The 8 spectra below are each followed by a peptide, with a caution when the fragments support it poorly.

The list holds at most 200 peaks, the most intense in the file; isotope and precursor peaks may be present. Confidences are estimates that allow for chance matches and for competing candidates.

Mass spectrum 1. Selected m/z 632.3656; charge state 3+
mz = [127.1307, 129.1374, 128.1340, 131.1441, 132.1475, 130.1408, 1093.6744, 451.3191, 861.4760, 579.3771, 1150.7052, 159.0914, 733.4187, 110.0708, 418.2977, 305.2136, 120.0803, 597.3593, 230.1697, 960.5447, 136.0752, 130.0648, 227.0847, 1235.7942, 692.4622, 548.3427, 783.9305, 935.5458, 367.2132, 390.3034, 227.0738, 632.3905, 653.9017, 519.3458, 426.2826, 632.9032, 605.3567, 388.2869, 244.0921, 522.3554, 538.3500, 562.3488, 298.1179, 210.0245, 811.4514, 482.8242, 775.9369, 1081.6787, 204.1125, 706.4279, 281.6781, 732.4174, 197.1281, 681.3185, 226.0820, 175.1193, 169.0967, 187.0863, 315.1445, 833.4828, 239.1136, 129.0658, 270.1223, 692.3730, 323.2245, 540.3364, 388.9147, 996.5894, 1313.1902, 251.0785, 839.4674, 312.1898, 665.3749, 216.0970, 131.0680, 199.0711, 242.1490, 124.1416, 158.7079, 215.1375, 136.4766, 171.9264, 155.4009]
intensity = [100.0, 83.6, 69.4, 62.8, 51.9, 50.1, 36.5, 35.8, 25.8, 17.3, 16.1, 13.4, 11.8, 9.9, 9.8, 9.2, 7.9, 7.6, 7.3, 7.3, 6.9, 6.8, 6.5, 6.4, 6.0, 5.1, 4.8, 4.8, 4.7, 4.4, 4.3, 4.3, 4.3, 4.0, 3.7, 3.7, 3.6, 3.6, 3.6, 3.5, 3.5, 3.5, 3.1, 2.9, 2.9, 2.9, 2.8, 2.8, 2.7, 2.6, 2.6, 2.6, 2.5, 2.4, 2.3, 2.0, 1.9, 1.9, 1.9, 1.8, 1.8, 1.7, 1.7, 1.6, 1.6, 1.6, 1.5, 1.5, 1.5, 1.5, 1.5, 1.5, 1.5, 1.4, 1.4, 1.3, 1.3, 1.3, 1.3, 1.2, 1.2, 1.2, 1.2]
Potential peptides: {"(tmtpro)-IEWQVNELQK(tmtpro)": "fairly high, 95%"}
Mods: a TMTpro tag on the N-terminus and a TMTpro tag on K10; Residues whose order the peaks leave open: E2-W3, N6-E7
Marked peaks:
tag reporter: 127.1307
tag reporter: 128.1340
tag reporter: 129.1374
tag reporter: 130.1408
tag reporter: 131.1441
tag reporter: 132.1475
imm W: 159.0914
y2-NH3(2+): 281.6781
cleaved tag: 305.2136
a1: 390.3034
b1: 418.2977
y1: 451.3191
a2: 519.3458
y2-NH3: 562.3488
y2: 579.3771
y3: 692.4622
b3: 733.4187
a4: 833.4828
b4: 861.4760
y5: 935.5458
b5: 960.5447

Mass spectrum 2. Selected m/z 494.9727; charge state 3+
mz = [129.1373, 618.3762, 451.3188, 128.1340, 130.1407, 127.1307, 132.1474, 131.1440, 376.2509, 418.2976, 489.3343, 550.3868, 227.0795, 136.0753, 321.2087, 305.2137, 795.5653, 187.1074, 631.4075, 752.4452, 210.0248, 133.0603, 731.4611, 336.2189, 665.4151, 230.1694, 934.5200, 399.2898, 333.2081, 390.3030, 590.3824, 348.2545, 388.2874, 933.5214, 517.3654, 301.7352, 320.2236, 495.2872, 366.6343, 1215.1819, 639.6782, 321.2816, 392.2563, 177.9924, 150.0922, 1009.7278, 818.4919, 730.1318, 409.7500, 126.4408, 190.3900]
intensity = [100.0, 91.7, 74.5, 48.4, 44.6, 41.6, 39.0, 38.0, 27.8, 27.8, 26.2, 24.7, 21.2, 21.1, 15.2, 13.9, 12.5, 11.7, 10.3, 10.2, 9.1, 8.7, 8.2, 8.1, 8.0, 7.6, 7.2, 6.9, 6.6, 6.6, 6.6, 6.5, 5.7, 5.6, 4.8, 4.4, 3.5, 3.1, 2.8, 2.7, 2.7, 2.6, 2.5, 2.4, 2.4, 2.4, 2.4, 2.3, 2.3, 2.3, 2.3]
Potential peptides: {"(tmtpro)-ALELSDVK(tmtpro)": "high, 98%"}
Mods: a TMTpro tag on the N-terminus and a TMTpro tag on K8; Residues whose order the peaks leave open: none
Marked peaks:
tag reporter: 127.1307
tag reporter: 128.1340
tag reporter: 129.1373
tag reporter: 130.1407
tag reporter: 131.1440
tag reporter: 132.1474
cleaved tag: 305.2137
y3(2+): 333.2081
a1: 348.2545
b1: 376.2509
y1: 451.3188
b2: 489.3343
y2: 550.3868
a3: 590.3824
b3: 618.3762
y3: 665.4151
b4: 731.4611
y4: 752.4452
b5: 818.4919
b6: 933.5214

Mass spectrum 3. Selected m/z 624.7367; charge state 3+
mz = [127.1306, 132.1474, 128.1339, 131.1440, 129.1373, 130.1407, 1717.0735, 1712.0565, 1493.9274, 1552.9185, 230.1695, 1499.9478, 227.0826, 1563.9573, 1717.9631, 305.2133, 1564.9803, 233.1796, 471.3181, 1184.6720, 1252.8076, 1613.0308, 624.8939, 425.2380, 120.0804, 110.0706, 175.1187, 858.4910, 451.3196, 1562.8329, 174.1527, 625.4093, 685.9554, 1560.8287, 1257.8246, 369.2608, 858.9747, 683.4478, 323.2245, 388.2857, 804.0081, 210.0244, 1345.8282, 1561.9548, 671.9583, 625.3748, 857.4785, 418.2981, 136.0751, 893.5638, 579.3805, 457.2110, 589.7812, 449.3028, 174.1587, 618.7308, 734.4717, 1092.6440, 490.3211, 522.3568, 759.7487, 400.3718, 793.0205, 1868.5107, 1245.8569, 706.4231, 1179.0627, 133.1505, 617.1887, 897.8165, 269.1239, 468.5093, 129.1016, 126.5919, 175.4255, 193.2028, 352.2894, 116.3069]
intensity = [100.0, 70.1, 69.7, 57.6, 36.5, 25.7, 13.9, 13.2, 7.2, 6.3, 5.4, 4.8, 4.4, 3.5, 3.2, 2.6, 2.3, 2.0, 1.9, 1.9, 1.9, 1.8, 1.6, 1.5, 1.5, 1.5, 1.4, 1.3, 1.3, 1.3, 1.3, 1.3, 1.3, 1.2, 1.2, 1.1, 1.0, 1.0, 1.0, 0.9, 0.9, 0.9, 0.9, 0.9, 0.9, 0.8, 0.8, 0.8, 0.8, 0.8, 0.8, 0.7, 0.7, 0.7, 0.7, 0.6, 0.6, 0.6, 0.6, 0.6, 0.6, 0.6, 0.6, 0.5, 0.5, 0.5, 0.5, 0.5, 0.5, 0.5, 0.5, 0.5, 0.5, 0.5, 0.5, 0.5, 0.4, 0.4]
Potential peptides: {"(tmtpro)-AMIIGAK(tmtpro)GAK(tmtpro)": "low, 50%"}
Marked peaks:
tag reporter: 127.1306
tag reporter: 128.1339
tag reporter: 129.1373
tag reporter: 130.1407
tag reporter: 131.1440
tag reporter: 132.1474
tag reporter: 133.1505
cleaved tag: 305.2133
y1: 451.3196
y2: 522.3568
y3: 579.3805
prec-H2O(3+): 618.7308
y8(2+): 683.4478
y7: 1252.8076

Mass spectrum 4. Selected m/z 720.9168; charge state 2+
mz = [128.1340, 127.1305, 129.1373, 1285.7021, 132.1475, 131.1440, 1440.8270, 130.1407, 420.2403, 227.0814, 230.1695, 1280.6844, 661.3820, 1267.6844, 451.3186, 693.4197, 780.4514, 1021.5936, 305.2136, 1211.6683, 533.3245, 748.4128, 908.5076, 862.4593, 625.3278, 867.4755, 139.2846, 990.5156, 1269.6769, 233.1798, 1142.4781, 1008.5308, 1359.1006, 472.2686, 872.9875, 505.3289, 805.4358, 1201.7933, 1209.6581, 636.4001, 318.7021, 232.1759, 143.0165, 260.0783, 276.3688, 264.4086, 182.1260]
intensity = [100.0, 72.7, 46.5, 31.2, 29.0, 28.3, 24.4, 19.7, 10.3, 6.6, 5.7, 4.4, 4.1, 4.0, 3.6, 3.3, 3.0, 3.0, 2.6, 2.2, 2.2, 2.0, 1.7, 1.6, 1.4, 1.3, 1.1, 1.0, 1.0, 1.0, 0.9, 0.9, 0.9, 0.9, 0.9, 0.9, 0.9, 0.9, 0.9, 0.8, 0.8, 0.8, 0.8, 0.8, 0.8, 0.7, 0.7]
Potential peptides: {"(tmtpro)-DIQSGGQK(tmtpro)": "high, 99%"}
Mods: a TMTpro tag on the N-terminus and a TMTpro tag on K8; Residues whose order the peaks leave open: none
Marked peaks:
tag reporter: 127.1305
tag reporter: 128.1340
tag reporter: 129.1373
tag reporter: 130.1407
tag reporter: 131.1440
tag reporter: 132.1475
cleaved tag: 305.2136
b1: 420.2403
y1: 451.3186
a2: 505.3289
b2: 533.3245
y3: 636.4001
b3: 661.3820
y4: 693.4197
b4: 748.4128
y5: 780.4514
b5: 805.4358
b6: 862.4593
y6: 908.5076
b7: 990.5156
y7: 1021.5936
prec: 1440.8270

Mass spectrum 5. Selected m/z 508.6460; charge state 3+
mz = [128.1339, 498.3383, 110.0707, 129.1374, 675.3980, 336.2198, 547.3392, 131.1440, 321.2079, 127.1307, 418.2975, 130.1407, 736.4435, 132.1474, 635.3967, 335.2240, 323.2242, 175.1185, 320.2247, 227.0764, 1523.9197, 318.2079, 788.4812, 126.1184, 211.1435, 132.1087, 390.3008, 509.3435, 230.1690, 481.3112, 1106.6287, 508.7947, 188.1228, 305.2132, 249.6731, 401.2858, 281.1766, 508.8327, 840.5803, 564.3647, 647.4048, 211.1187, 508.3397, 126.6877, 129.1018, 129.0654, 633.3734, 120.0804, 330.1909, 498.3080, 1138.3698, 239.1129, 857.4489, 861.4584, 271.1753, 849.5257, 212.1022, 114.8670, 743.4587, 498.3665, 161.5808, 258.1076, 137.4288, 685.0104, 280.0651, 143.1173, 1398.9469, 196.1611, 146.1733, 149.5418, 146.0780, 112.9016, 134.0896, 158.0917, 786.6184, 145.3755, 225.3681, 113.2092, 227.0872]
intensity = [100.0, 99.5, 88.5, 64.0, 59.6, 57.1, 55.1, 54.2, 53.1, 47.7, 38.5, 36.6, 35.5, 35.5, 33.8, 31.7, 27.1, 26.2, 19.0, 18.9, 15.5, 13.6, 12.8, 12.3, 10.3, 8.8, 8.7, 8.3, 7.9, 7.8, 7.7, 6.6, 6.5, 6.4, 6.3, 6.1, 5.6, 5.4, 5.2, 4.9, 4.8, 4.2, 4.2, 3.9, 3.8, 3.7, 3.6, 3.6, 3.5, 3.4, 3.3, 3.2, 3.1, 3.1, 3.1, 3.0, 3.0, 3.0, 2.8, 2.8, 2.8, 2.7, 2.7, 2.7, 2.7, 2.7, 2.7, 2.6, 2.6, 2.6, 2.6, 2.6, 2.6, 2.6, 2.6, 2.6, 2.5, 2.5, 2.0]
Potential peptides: {"(tmtpro)-LEQITHPLIR": "high, 99%"}
Mods: a TMTpro tag on the N-terminus; Residues whose order the peaks leave open: none
Marked peaks:
imm H: 110.0707
tag reporter: 126.1184
tag reporter: 127.1307
tag reporter: 128.1339
tag reporter: 129.1374
tag reporter: 130.1407
tag reporter: 131.1440
tag reporter: 132.1474
y1-NH3: 158.0917
y1: 175.1185
int. TH-CO: 211.1187
int. PL: 211.1435
int. TH: 239.1129
y4(2+): 249.6731
int. EQ: 258.1076
y2-NH3: 271.1753
cleaved tag: 305.2132
a1: 390.3008
y3: 401.2858
b1: 418.2975
y4-NH3: 481.3112
y4: 498.3383
b2: 547.3392
y5: 635.3967
a3: 647.4048
b3: 675.3980
y6: 736.4435
b4: 788.4812
y7: 849.5257
y9: 1106.6287
prec: 1523.9197

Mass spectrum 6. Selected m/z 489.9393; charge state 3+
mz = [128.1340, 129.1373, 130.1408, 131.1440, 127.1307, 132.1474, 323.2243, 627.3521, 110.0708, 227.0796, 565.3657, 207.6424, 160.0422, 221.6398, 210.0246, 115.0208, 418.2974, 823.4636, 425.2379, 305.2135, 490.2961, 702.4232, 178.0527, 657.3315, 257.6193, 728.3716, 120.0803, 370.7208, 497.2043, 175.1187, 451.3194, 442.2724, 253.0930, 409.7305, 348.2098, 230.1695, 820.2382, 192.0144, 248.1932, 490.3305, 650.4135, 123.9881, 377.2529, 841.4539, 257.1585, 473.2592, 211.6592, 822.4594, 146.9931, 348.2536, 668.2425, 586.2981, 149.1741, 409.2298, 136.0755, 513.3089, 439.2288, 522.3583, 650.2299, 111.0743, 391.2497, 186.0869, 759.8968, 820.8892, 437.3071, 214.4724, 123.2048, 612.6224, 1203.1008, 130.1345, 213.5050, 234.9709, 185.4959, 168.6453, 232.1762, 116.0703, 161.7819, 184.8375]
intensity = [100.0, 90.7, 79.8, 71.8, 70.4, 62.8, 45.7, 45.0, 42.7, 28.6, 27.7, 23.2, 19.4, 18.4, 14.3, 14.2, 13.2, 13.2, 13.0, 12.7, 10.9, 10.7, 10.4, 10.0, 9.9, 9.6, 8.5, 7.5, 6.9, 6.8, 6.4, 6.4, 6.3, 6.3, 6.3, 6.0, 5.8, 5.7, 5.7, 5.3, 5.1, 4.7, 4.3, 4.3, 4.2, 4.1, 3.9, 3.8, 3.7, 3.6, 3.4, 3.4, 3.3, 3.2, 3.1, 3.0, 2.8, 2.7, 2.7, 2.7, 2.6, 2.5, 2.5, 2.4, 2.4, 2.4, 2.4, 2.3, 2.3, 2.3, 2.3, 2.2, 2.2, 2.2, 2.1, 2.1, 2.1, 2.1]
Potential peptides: {"(tmtpro)-HANLATFYAR": "medium, 75%"}
Marked peaks:
imm H: 110.0708
imm H isotope: 111.0743
imm F: 120.0803
tag reporter: 127.1307
tag reporter: 128.1340
tag reporter: 129.1373
tag reporter: 130.1345
tag reporter: 130.1408
tag reporter: 131.1440
tag reporter: 132.1474
imm Y: 136.0755
y1: 175.1187
b1(2+): 221.6398
b2(2+): 257.1585
cleaved tag: 305.2135
b4(2+): 370.7208
b1: 442.2724
b2: 513.3089
b3: 627.3521
y5: 657.3315
y6: 728.3716
y7: 841.4539

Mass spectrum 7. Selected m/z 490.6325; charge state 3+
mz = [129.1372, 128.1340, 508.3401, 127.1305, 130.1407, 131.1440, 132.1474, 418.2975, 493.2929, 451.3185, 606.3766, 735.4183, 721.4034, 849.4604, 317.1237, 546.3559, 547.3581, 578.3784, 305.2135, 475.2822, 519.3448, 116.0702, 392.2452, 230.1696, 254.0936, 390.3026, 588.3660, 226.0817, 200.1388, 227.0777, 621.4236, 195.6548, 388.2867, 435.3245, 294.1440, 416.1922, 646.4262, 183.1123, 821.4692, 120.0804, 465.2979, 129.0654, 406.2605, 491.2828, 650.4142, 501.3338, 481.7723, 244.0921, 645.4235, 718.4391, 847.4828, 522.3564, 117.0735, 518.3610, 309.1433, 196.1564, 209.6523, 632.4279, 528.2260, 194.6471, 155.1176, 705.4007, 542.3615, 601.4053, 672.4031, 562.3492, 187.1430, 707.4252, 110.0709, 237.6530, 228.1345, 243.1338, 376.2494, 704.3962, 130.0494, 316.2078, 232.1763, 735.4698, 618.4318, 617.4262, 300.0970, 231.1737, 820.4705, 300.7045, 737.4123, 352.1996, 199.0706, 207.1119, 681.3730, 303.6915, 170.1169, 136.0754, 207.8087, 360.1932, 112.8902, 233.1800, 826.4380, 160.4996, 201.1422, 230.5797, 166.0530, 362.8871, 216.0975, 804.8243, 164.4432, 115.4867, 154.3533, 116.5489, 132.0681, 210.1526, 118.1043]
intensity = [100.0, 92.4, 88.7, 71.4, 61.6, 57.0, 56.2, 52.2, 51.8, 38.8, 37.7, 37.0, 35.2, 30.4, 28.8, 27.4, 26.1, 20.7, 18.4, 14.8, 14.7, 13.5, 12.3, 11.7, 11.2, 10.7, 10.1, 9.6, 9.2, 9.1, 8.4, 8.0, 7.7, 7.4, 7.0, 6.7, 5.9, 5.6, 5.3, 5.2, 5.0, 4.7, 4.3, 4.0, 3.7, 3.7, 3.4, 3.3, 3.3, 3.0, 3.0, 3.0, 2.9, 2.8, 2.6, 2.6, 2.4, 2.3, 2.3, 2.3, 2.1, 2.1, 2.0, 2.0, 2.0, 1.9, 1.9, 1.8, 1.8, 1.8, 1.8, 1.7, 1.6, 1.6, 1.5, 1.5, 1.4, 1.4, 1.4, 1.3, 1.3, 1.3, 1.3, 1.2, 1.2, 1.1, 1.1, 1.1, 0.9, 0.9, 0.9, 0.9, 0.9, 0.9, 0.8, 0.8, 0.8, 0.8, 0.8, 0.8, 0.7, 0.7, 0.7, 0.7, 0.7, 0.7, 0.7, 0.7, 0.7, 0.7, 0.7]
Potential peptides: {"(tmtpro)-STIENLGK(tmtpro)": "high, 98%"}
Mods: a TMTpro tag on the N-terminus and a TMTpro tag on K8; Residues whose order the peaks leave open: none
Marked peaks:
tag reporter: 127.1305
tag reporter: 128.1340
tag reporter: 129.1372
tag reporter: 130.1407
tag reporter: 131.1440
tag reporter: 132.1474
int. NL-CO: 200.1388
int. NL-CO isotope: 201.1422
int. EN-CO: 216.0975
int. EN-H2O: 226.0817
int. NL: 228.1345
int. IE: 243.1338
int. EN: 244.0921
cleaved tag: 305.2135
b1: 392.2452
y1: 451.3185
a2: 465.2979
b2-H2O: 475.2822
b2: 493.2929
y2: 508.3401
a3: 578.3784
b3-H2O: 588.3660
b3: 606.3766
y3: 621.4236
a4: 707.4252
y4-NH3: 718.4391
b4: 735.4183
y4: 735.4698
a5: 821.4692
y5-NH3: 847.4828
b5: 849.4604

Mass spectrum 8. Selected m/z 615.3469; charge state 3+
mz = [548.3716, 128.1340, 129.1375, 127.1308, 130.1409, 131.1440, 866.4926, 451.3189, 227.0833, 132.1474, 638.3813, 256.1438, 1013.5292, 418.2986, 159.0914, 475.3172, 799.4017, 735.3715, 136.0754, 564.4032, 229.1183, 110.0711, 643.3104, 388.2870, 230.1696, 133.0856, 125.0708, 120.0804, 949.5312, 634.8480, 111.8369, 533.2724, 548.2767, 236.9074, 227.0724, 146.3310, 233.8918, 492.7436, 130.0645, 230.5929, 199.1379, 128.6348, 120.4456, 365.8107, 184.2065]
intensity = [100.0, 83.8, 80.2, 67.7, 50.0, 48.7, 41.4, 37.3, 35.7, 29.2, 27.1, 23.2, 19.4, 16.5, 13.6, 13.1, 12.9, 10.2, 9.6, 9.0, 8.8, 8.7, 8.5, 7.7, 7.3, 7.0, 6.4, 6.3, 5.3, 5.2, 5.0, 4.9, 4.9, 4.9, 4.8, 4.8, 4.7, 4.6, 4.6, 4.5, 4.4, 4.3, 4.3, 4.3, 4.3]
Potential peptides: {"(tmtpro)-IGYLDM(ox)PWPK(tmtpro)": "fairly high, 95%"}
Mods: a TMTpro tag on the N-terminus, oxidation on M6 and a TMTpro tag on K10; Residues whose order the peaks leave open: L4-D5, P7-W8
Marked peaks:
tag reporter: 127.1308
tag reporter: 128.1340
tag reporter: 129.1375
tag reporter: 130.1409
tag reporter: 131.1440
tag reporter: 132.1474
imm Y: 136.0754
imm W: 159.0914
int. LD: 229.1183
b1: 418.2986
y1: 451.3189
b2: 475.3172
y2: 548.3716
b3: 638.3813
b5: 866.4926
b6-CH4SO: 949.5312
b6: 1013.5292

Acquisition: Digestion: trypsin. Spectra from Orbitrap Exploris 480. Multiply charged fragments may be listed at their singly charged m/z, since the data were charge-deconvoluted.